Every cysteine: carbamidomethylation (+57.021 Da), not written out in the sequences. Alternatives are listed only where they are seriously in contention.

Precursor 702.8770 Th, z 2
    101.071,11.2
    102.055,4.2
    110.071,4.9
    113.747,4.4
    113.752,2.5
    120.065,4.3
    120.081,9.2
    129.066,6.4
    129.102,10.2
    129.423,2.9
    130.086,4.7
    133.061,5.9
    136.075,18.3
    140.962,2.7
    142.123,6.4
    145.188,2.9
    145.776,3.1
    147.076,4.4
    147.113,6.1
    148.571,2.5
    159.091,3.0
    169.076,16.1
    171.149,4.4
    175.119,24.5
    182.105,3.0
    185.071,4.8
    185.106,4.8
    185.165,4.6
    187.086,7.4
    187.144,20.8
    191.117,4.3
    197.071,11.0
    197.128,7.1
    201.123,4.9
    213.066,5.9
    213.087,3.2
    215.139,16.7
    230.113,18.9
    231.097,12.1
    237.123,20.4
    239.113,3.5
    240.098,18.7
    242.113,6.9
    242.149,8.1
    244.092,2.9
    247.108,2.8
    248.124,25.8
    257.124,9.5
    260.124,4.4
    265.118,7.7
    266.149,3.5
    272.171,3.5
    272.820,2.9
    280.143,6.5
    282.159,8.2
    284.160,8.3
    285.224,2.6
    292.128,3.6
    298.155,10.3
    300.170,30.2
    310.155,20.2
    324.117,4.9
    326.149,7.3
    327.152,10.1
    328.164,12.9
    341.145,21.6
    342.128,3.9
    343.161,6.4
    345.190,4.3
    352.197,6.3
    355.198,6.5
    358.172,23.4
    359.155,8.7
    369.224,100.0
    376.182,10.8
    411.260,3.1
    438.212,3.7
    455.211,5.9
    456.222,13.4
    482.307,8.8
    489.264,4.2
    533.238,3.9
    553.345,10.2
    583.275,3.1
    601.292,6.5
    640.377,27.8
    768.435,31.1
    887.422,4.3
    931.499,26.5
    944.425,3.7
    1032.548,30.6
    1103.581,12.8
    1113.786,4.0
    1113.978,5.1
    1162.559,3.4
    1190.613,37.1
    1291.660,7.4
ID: ITSATYQSAIPPR (near certain)
Mods: none
Elemental formula: C62H101N17O20
Bond coverage: 12 of 12
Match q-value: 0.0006
Protein match: Immunogenic protein MPT64 (mpt64, P9WIN9)
Residues: 95-107
Species: Mycobacterium tuberculosis
Stretches of unproven order: none
Assignments: 175.119 -> y1 +R; 272.171 -> y2 +P; 369.224 -> y3 +P; 482.307 -> y4 +I; 553.345 -> y5 +A; 640.377 -> y6 +S; 768.435 -> y7 +Q; 931.499 -> y8 +Y; 1032.548 -> y9 +T; 1103.581 -> y10 +A; 1190.613 -> y11 +S; 1291.660 -> y12 +T; 215.139 -> b2 +IT; 352.197 -> y3-NH3; 197.128 -> b2-H2O; 284.160 -> b3-H2O; 355.198 -> b4-H2O; 187.144 -> a2; 237.123 -> internal TY-CO; 242.113 -> internal TSA-H2O; 247.108 -> internal TY-H2O; 260.124 -> internal TSA; 265.118 -> internal TY; 292.128 -> internal YQ; 101.071 -> imm. Q; 136.075 -> imm. Y

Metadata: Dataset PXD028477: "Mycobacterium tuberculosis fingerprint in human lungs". Species in the dataset: Homo sapiens and Mycobacterium tuberculosis H37Rv. Sample details: material: exhaled breath condensate; extract: total protein, trypsin digest. enzyme=trypsin. Acquisition was done on Q Exactive HF-X.